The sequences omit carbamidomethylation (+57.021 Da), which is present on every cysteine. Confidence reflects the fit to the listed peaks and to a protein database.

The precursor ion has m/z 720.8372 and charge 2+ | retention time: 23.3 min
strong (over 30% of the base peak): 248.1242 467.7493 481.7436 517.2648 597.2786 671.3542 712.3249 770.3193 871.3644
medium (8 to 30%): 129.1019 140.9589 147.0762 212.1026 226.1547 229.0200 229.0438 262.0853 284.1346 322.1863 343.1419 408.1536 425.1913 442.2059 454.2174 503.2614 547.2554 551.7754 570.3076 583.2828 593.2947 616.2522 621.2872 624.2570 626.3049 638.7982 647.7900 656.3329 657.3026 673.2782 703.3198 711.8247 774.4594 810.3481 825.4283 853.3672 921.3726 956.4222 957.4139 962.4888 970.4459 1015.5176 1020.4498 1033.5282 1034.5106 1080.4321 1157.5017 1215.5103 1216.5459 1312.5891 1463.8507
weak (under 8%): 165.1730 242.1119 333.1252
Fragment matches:
* 147.0762 = y(1)+
* 248.1242 = y(2)+
* 408.1536 = y(3)+
* 616.2522 = y(5)+
* 673.2782 = y(6)+
* 770.3193 = y(7)+
* 871.3644 = y(8)+
* 970.4459 = y(9)+
* 1215.5103 = y(11)+
* 1312.5891 = y(12)+
* 226.1547 = b(2)+
* 570.3076 = b(5)+
* 671.3542 = b(6)+
* 825.4283 = b(8)+
* 962.4888 = b(9)+
* 481.7436 = b(9)++
* 1033.5282 = b(10)+
* 517.2648 = b(10)++
* 597.2786 = b(11)++
* 853.3672 = y(8)-H2O+
* 647.7900 = y(12)-H2O++
* 322.1863 = b(3)-H2O+
* 454.2174 = b(4)-NH3+
* 1015.5176 = b(10)-H2O+
* 638.7982 = b(12)-H2O++
* 711.8247 = p-H2O++
* 712.3249 = p-NH3++
* 212.1026 = internal PN
* 262.0853 = internal CT
* 333.1252 = internal ACT
* 343.1419 = internal PNM
* 624.2570 = internal PGHACT
Likeliest peptide: KPNMVTPGHACTQ (0.99)
Modified residues: only the fixed ones | Molecular formula: C59H97N19O19S2 | Error: -3.5 ppm | Share of listed intensity explained: 65% | Precursor neutral mass: 1439.660 Da

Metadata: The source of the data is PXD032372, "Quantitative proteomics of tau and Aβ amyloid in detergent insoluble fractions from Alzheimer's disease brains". Species of origin: Homo sapiens. Conditions of this sample: material: frontal cortex; clinical group: Alzheimer's disease. Enzyme: Lys-N. Instrument and fragmentation method: Orbitrap Eclipse, HCD.